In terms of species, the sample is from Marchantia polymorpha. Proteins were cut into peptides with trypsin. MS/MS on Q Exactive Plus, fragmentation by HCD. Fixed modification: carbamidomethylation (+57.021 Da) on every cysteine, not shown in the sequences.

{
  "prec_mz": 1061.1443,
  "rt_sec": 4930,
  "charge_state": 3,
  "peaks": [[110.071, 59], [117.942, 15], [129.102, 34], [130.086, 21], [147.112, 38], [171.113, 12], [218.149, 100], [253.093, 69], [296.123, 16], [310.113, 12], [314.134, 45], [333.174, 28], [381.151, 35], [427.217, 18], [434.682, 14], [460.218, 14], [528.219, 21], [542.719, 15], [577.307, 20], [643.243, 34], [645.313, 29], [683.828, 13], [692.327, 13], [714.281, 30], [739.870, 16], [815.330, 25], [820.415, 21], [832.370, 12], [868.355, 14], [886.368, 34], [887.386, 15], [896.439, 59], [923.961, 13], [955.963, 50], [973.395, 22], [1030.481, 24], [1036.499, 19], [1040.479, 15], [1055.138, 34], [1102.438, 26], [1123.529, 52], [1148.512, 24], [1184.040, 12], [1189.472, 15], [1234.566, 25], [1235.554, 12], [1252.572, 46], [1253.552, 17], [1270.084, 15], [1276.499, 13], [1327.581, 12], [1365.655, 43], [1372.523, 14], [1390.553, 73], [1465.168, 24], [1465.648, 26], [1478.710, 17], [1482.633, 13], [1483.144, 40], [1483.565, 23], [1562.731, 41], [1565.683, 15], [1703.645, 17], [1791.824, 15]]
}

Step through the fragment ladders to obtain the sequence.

Charge 3+ and m/z 1061.1443 put the neutral mass of the precursor at 3180.411 Da.

The y ladder begins at 19.018 (water plus a proton) and is read from the C-terminus:
y1 147.112: +128.094 = K
y2 218.149: +71.037 = A
y3 333.174: +115.025 = D
y5 577.307: +244.133 = perhaps F + P, or L/I + M (order unknown)
y6 692.327: +115.020 = D
y7 820.415: +128.088 = K
y9 1036.499: +216.084 = perhaps D + T, or E + S (order unknown)
y10 1123.529: +87.030 = S
y11 1252.572: +129.043 = E
y12 1365.655: +113.083 = L/I
Gap from the last y ion to MH+: 1815.76 = a stretch of undetermined residues

b ladder as read from the N-terminus, with a proton (1.007) as the base:
b2 253.093: +252.086 = perhaps D + H (order unknown)
b3 310.113: +57.020 = G
b4 381.151: +71.038 = A
b5 528.219: +147.068 = F
b6 643.243: +115.024 = D
b7 714.281: +71.038 = A
b8 815.330: +101.049 = T
b9 886.368: +71.038 = A
b10 973.395: +87.027 = S
b11 1102.438: +129.043 = E
b12 1189.472: +87.034 = S
b13 1276.499: +87.027 = S
b14 1390.553: +114.054 = N

From b 1390.553, y 1365.655 and the neutral mass: 426.22 = a stretch of undetermined residues

That gives [252.086]GAFDATASESSN[426.22]LES[216.084]KD[244.133]DAK; these steps do not settle the rest. L stands for leucine or isoleucine, which have the same mass.

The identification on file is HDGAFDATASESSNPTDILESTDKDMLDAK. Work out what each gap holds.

HD weighs 252.086, for the gap of 252.086.
PTDI weighs 426.211, for the gap of 426.22.
TD weighs 216.075, for the gap of 216.084.
ML weighs 244.125, for the gap of 244.133.
The peptide's calculated mass is 3180.404 Da.

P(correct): 99%
Peak annotations: 147.112: y1 | 218.149: y2 | 333.174: y3 | 577.307: y5 | 692.327: y6 | 820.415: y7 | 1036.499: y9 | 1123.529: y10 | 1252.572: y11 | 1365.655: y12 | 739.870: y13(2+) | 896.439: y16(2+) | 1040.479: y19(2+) | 1148.512: y21(2+) | 1184.040: y22(2+) | 1234.566: y23(2+) | 1270.084: y24(2+) | 1327.581: y25(2+) | 1465.168: y28(2+) | 253.093: b2 | 310.113: b3 | 381.151: b4 | 528.219: b5 | 643.243: b6 | 714.281: b7 | 815.330: b8 | 886.368: b9 | 973.395: b10 | 1102.438: b11 | 1189.472: b12 | 1276.499: b13 | 1390.553: b14 | 1703.645: b17 | 1482.633: b28(2+) | 129.102: y1-H2O | 130.086: y1-NH3 | 1235.554: y11-NH3 | 868.355: b9-H2O | 434.682: b9-H2O(2+) | 542.719: b11-H2O(2+) | 1372.523: b14-H2O | 1055.138: prec-H2O(3+) | 296.123: PTD-H2O internal | 314.134: PTD internal | 427.217: PTDI internal | 110.071: immonium H | 1483.144: b28(2+) M+1